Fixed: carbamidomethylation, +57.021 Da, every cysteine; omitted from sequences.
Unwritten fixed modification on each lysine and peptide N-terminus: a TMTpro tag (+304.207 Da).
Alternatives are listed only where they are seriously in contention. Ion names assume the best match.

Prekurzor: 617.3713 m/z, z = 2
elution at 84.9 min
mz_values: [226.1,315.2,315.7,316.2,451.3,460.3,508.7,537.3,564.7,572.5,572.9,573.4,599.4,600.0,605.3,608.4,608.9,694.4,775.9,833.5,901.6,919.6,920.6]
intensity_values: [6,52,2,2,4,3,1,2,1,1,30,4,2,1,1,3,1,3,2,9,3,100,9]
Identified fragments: 315.2 is y(4), 608.4 is precursor-H2O^2+, 901.6 is b(6)-H2O, 919.6 is b(6), 920.6 is b(6) isotope
Best candidate: TLLSSIPGAA (prob. 0.60) or another sequence or form (prob. 0.40)
Neutral mass: 1232.728 Da

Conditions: The origin of the sample is Streptomyces formicae. Peptides were generated by digestion with trypsin. The fragmentation method was CID, and the measurements were made on Orbitrap Eclipse. Low-resolution MS/MS; allow 0.5 m/z on fragment masses.